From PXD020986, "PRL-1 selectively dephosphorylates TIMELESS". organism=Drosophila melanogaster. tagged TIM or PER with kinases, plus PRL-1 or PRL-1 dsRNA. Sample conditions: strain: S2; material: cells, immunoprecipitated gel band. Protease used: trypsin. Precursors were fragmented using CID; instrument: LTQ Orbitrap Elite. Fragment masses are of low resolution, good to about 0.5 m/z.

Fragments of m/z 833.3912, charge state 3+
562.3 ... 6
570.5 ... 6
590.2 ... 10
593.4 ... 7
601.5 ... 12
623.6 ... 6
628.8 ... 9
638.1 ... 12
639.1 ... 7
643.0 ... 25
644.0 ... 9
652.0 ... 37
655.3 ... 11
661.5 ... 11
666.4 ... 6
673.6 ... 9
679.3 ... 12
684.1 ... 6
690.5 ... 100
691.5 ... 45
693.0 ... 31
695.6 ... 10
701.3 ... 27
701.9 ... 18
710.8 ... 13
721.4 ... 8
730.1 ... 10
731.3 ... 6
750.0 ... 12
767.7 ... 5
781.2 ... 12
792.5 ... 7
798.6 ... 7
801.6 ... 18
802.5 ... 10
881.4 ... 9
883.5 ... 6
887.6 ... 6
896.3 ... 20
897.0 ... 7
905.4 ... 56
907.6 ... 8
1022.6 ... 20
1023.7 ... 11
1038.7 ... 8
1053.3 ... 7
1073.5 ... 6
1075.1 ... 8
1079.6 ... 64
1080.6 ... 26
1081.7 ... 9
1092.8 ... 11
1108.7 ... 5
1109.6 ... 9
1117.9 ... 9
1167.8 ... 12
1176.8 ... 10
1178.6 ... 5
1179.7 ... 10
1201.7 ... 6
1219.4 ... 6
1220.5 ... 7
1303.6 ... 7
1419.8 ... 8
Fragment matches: 593.4 [y5] | 690.5 [y6] | 1022.6 [y9] | 1079.6 [y10] | 1178.6 [y11] | 590.2 [y11 2+] | 1053.3 [y19 2+] | 1117.9 [y20 2+] | 907.6 [b7] | 1219.4 [b10] | 1419.8 [b12] | 767.7 [b14 2+] | 1176.8 [b21 2+] | 801.6 [y7-NH3] | 1108.7 [y20-H2O 2+] | 1073.5 [b9-H2O] | 1201.7 [b10-H2O] | 1303.6 [b11-NH3] | 652.0 [b11-H2O 2+] | 1167.8 [b21-H2O 2+] | 691.5 [y6 iso1] | 802.5 [y7-NH3 iso1] | 1023.7 [y9 iso1] | 1080.6 [y10 iso1]
First choice: TYEDFHNPSQTVGGFQPPYSVK (prob. 99%)
Chemical formula: C114H160N28O36
Precursor mass error: -1.3 ppm
Bonds covered: 11 of 21
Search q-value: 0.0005
Source protein: Tequila, isoform G (teq, Q9VSU2)
Position in protein: 1138-1159